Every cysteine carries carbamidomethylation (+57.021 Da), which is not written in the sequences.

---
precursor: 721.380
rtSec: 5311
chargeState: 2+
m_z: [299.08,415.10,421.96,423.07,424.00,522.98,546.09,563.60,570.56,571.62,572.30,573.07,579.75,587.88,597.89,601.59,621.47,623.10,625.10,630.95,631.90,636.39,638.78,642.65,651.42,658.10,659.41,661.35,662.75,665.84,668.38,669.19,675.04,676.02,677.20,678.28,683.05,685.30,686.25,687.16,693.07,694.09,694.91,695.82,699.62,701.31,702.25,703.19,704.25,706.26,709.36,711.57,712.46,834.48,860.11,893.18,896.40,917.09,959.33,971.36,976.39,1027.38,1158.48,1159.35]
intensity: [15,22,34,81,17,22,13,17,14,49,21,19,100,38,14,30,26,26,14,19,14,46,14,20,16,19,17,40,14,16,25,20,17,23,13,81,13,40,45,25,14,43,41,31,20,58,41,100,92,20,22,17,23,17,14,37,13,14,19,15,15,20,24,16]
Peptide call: GILPLCELMPNGK 98%
Modifications: only the fixed ones
Share of listed intensity explained: 17%
Bond coverage: 5 of 12
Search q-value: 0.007
Precursor neutral mass: 1440.745 Da
Stretches of unproven order: P4-E7, P10-K13
Peak assignments:
579.75	y10^2
636.39	y11^2 or b6-18
1158.48	y10
712.46	precursor-18^2
415.10	y4
1027.38	b9
659.41	y6
1159.35	y10 iso1
693.07	y12^2
546.09	y5
896.40	b8

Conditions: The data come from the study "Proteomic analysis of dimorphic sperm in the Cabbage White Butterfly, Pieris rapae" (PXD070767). Taxon: Pieris rapae rapae. Sample details: health: wild-caught adult male. The digestion used trypsin. MS/MS on Orbitrap Fusion Lumos, fragmentation by CID. Fragment tolerance: 0.5 m/z.